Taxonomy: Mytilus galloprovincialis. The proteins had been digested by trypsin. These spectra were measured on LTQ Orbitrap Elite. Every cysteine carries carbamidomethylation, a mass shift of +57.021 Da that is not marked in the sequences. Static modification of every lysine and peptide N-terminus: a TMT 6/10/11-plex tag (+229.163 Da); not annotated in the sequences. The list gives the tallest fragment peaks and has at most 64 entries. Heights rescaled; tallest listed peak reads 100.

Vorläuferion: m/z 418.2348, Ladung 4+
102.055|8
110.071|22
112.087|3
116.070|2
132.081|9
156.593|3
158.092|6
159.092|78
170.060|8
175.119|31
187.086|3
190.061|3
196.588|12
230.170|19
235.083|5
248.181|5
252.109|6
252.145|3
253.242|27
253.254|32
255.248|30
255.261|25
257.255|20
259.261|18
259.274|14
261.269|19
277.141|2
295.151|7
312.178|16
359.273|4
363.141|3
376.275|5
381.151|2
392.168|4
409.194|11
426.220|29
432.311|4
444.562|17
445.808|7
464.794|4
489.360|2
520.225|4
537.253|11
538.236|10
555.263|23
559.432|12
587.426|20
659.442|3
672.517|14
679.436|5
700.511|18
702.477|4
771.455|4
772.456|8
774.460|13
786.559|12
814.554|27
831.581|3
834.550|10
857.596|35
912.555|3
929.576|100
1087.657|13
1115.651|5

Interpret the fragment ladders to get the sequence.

Neutral mass 1668.910 Da (precursor m/z 418.2348, 4+).

y ions read from the C-terminal end; the starting point is water plus a proton (19.018):
y1 175.119: +156.101 = R
y2 312.178: +137.059 = H
y3 426.220: +114.042 = N
y4 555.263: +129.043 = E
Last y ion to whole peptide (MH+): 1114.65 = a gap of unknown composition

With a proton (1.007) as the starting point, the b ladder from the N-terminus reads:
b1 587.426: +586.419 = K(+229.16) with the terminal +229.16
b2 700.511: +113.085 = L/I
b3 814.554: +114.043 = N
b4 929.576: +115.022 = D
b5 1115.651: +186.075 = W

The peptide comes out as KLNDWENHR, calculated mass 1668.910 Da. Caveat: nothing in these steps tells L from I.

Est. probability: 0.99
Peak assignments:
immonium E	102.055
immonium H	110.071
immonium R-NH3	112.087
y2++	156.593
y1-NH3	158.092
immonium W	159.092
y1	175.119
tag ion	230.170
internal-NH	252.109
y2-NH3	295.151
y2	312.178
internal-ENH-H2O	363.141
internal-ENH	381.151
y3-NH3	409.194
y3	426.220
y4-H2O	537.253
y4-NH3	538.236
y4	555.263
a1	559.432
b1	587.426
a2	672.517
b2	700.511
a3	786.559
b3	814.554
b4-NH3	912.555
b4	929.576
b5	1115.651